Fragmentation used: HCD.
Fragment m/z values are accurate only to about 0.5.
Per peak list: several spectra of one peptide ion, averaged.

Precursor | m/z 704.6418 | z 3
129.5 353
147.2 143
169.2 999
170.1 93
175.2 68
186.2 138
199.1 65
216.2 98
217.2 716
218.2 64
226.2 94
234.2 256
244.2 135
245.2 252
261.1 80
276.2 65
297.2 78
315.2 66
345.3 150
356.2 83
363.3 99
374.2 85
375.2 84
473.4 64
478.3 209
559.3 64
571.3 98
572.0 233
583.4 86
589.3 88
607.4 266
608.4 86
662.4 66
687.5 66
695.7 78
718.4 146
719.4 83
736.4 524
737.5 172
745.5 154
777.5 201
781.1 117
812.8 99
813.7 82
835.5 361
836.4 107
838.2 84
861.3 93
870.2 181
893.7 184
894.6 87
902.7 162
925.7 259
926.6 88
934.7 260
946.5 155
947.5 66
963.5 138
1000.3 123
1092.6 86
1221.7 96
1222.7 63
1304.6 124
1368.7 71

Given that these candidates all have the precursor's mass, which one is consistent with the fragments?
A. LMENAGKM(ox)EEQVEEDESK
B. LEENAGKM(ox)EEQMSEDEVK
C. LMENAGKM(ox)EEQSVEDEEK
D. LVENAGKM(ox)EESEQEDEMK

Candidate A. Count the b and y ions that match: 19 for A, 5 for B, 15 for C and 5 for D.

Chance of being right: 99%
Annotated peaks: y(1)+ = 147.2, y(2)-H2O+ = 216.2, a(2)+ = 217.2, y(2)+ = 234.2, b(2)+ = 245.2, y(3)-H2O+ = 345.3, b(3)-H2O+ = 356.2, y(3)+ = 363.3, b(3)+ = 374.2, y(4)+ = 478.3, b(5)+ = 559.3, y(5)-H2O+ = 589.3, y(5)+ = 607.4, y(5)+ isotope = 608.4, y(6)-H2O+ = 718.4, y(6)+ = 736.4, y(6)+ isotope = 737.5, y(13)++ = 777.5, y(14)++ = 812.8, y(7)+ = 835.5, y(7)+ isotope = 836.4, y(15)++ = 870.2, y(16)-H2O++ = 925.7, y(16)++ = 934.7, y(8)-NH3+ = 946.5, y(8)-NH3+ isotope = 947.5, y(8)+ = 963.5, y(17)++ = 1000.3, y(9)+ = 1092.6, y(10)+ = 1221.7, y(10)+ isotope = 1222.7, y(11)+ = 1368.7